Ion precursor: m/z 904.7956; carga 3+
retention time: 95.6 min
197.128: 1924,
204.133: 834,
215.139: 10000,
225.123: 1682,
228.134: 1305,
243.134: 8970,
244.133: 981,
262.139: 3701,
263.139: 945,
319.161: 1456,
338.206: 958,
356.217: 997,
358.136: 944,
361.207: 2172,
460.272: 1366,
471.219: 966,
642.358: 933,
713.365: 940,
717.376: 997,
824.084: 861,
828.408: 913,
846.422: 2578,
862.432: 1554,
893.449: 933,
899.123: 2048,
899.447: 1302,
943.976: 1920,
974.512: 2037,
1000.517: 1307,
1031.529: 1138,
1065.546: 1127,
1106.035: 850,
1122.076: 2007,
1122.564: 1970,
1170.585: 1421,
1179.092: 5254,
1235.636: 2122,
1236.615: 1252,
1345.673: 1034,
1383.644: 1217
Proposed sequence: ELINNELSH[+57.0215]FLEEIKEQEVVDK (confidence 0.70) or other (confidence 0.30)
Annotation:
197.128: 1924 [unassigned],
204.133: 834 [unassigned],
215.139: 10000 [a2],
225.123: 1682 [b2-H2O],
228.134: 1305 [internal-IN],
243.134: 8970 [b2],
244.133: 981 [y2-H2O],
262.139: 3701 [y2],
263.139: 945 [unassigned],
319.161: 1456 [unassigned],
338.206: 958 [b3-H2O],
356.217: 997 [b3],
358.136: 944 [internal-NNE],
361.207: 2172 [y3],
460.272: 1366 [y4],
471.219: 966 [internal-INNE],
642.358: 933 [unassigned],
713.365: 940 [unassigned],
717.376: 997 [y6],
824.084: 861 [y20³⁺],
828.408: 913 [y7-H2O],
846.422: 2578 [y7],
862.432: 1554 [unassigned],
893.449: 933 [unassigned],
899.123: 2048 [parent-NH3³⁺],
899.447: 1302 [unassigned],
943.976: 1920 [y15²⁺],
974.512: 2037 [y8],
1000.517: 1307 [y16²⁺],
1031.529: 1138 [unassigned],
1065.546: 1127 [unassigned],
1106.035: 850 [unassigned],
1122.076: 2007 [y18²⁺],
1122.564: 1970 [unassigned],
1170.585: 1421 [y19-NH3²⁺],
1179.092: 5254 [y19²⁺],
1235.636: 2122 [y20²⁺],
1236.615: 1252 [b10-H2O],
1345.673: 1034 [y11],
1383.644: 1217 [unassigned]

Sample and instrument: The sample under study is from Homo sapiens. Label-free LC-MS/MS profiling of the normal human proteome across histologically normal tissues and organs collected at autopsy, combined with biological fluid data from healthy individuals. Tissues were pooled by tissue type and processed in duplicate; the runs here cover two brain regions. Proteins were digested with trypsin. How were the spectra acquired? On Q Exactive HF, using HCD.